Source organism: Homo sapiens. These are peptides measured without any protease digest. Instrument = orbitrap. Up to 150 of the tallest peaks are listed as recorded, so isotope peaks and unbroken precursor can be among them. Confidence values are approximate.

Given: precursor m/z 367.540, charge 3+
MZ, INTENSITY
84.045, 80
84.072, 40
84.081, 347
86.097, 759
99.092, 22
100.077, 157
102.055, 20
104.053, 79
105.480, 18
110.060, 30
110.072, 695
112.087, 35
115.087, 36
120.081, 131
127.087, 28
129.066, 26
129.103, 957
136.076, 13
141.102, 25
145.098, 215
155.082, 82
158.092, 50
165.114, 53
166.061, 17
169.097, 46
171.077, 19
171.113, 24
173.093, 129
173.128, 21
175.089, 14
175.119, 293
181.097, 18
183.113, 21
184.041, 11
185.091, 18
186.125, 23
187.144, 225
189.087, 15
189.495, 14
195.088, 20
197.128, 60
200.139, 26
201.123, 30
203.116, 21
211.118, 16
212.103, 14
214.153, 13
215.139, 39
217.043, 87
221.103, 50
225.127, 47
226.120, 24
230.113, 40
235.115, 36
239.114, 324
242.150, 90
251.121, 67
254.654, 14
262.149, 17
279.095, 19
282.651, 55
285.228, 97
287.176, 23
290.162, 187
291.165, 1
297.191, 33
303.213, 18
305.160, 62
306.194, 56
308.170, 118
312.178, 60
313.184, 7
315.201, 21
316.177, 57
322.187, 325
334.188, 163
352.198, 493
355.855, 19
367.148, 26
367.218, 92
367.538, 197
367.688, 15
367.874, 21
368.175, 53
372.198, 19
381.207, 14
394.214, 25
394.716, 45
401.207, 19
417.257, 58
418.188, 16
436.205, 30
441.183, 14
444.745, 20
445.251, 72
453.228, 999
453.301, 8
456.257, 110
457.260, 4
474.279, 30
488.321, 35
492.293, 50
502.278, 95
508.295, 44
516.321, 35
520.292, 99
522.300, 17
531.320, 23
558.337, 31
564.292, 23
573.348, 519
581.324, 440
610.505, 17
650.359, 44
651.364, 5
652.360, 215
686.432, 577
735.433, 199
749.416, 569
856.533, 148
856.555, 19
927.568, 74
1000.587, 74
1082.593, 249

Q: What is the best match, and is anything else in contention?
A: HTIPAKMFR
P(correct): 99%
Close rivals: none in contention

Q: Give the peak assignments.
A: 453.23: y3, 86.10: imm. L/I, 110.07: imm. H, 749.42: y6, 352.20: b3, 581.32: y4, 84.08: imm. K-NH3, 322.19: y2, 239.11: b2, 175.12: y1, 187.14: internal-TI-CO, 652.36: y5, 367.54: parent(3+), 334.19: b3-H2O, 120.08: imm. F, 520.29: b5, 502.28: b5-H2O, 104.05: imm. M, 305.16: y2-NH3, 197.13: internal-TI-H2O, 316.18: b6-NH3(2+), 282.65: y4-NH3(2+), 492.29: a5, 221.10: b2-H2O, 158.09: y1-NH3, 225.13: b4(2+), 169.10: internal-PA, 215.14: internal-TI, 112.09: imm. R-NH3, 297.19: internal-PAK, 436.21: y3-NH3, 200.14: internal-AK, 141.10: internal-PA-CO, 564.29: y4-NH3, 367.87: parent(3+) isotope, 211.12: a2, 381.21: b7-H2O(2+)

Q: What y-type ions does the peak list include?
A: y1, y2, y3, y4, y5 and y6.

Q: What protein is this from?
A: General transcription and DNA repair factor IIH helicase/translocase subunit XPB (ERCC3, P19447), residues 444 to 452.

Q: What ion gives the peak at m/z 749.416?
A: The peak at m/z 749.416 is assigned to y6, which represents the last 6 residues (PAKMFR), charge 1+.

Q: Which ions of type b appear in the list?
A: b2, b3, b4 and b5.